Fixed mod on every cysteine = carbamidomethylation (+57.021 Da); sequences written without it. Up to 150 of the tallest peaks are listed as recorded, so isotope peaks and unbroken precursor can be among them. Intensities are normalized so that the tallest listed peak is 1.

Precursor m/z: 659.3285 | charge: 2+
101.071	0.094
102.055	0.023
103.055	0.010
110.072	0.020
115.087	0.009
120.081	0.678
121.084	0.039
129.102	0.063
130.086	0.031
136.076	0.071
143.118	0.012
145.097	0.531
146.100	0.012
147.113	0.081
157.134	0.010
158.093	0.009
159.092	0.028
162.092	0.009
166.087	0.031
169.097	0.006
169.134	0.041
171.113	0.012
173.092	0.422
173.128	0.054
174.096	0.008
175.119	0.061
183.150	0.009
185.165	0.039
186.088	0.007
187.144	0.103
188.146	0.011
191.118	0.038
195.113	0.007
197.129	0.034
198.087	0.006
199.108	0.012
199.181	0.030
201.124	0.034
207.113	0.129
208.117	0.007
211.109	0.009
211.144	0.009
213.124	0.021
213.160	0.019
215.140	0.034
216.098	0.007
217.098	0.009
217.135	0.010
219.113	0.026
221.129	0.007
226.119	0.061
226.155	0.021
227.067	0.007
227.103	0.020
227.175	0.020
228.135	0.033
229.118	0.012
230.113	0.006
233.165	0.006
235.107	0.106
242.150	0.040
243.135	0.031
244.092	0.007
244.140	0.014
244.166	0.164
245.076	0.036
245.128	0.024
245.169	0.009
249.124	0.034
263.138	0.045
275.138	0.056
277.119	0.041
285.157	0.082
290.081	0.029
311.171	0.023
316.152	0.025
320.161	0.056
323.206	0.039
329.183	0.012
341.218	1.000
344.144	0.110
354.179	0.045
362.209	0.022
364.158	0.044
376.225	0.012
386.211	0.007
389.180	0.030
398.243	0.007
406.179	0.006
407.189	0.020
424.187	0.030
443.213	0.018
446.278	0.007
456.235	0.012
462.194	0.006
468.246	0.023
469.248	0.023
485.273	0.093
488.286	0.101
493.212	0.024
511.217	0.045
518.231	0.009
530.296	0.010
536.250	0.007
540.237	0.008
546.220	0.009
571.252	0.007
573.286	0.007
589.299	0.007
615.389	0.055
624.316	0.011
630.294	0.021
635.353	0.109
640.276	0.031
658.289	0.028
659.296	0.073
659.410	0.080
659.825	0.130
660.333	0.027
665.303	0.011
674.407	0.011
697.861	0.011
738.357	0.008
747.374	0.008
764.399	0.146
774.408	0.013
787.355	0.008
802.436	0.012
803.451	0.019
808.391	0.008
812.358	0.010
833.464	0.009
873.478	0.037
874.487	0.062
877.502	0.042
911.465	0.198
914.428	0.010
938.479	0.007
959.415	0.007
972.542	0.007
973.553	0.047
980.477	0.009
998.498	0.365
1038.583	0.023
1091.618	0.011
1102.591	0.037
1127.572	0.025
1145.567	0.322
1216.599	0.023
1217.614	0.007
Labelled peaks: 147.113 is y1 +K; 244.166 is y2 +P; 341.218 is y3 +P; 488.286 is y4 +F; 635.353 is y5 +F; 764.399 is y6 +E; 911.465 is y7 +F; 456.235 is y7++; 998.498 is y8 +S; 1145.567 is y9 +F; 573.286 is y9++; 1216.599 is y10 +A; 173.092 is b2 +TA; 320.161 is b3 +F; 407.189 is b4 +S; 129.102 is y1-H2O; 130.086 is y1-NH3; 226.155 is y2-H2O; 323.206 is y3-H2O; 747.374 is y6-NH3; 389.180 is b4-H2O; 536.250 is b5-H2O; 812.358 is b7-H2O; 145.097 is a2; 191.118 is AF-CO internal; 195.113 is PP internal; 207.113 is FS-CO internal; 217.098 is FS-H2O internal; 217.135 is FP-CO internal; 219.113 is AF internal; 235.107 is FS internal; 245.128 is FP internal; 249.124 is FE-CO internal; 277.119 is FE internal; 406.179 is FEF-H2O internal; 424.187 is FEF internal; 511.217 is FSFE internal; 571.252 is FEFF internal; 102.055 is imm E; 120.081 is imm F; 121.084 is imm F 13C; 146.100 is a2 13C; 174.096 is b2 13C; 208.117 is FS-CO internal 13C; 245.169 is y2 13C
Sequence: TAFSFEFFPPK
Confidence: almost certain
Precursor mass error: -1.3 ppm; Explained intensity: 64%; Bond coverage: 10 of 10; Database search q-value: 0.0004; Order not fixed by the main ion series: none

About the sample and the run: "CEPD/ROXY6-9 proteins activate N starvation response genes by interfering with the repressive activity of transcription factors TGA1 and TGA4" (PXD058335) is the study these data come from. Source organism: Arabidopsis thaliana. Sample conditions: strain: Col-0; material: root; treatment: biotin 150 µM, 1 h; extract: streptavidin pull-down of biotinylated proteins. The proteins underwent trypsin digestion. Mass spectrometer: Q Exactive HF. These are deconvoluted peaks, so an ion of higher charge, the precursor included, can appear at its 1+ m/z.